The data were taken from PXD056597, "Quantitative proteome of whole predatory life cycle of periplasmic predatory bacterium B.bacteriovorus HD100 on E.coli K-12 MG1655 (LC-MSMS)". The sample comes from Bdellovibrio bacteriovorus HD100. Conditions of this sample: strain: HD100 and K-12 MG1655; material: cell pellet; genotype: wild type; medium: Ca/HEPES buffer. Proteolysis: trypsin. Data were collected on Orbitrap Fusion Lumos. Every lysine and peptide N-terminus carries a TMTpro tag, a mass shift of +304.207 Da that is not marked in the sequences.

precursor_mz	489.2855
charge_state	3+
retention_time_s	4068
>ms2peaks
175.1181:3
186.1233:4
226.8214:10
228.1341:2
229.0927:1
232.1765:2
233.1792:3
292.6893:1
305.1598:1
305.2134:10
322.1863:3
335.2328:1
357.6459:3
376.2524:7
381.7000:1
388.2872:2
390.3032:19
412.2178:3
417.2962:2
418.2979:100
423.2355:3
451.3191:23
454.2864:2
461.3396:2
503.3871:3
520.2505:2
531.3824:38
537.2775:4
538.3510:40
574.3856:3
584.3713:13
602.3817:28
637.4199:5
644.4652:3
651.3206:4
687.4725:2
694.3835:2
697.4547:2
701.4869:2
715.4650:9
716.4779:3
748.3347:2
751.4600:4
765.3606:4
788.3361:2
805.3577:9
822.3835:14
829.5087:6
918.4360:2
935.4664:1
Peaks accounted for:
y1 175.1181
internal-NN 229.0927
y2-17 305.1598
cleaved tag 305.2134
y2 322.1863
a1 390.3032
b1 418.2979
y3 423.2355
a2 503.3871
y4-17 520.2505
b2 531.3824
y4 537.2775
b3 644.4652
y5 651.3206
b4 701.4869
y6-17 748.3347
y6 765.3606
y7-17 805.3577
y7 822.3835
y8-17 918.4360
y8 935.4664
Candidate: LIIGNNNTFR
ID confidence: very strong
Theoretical neutral mass: 1464.8374 Da; Error: -1.8 ppm; Explained intensity: 55%; Source protein: Acyl-UDP-N-acetylglucosamineO-acyltransferase (lpxA, Q6MMX7); Neutral mass: 1464.835 Da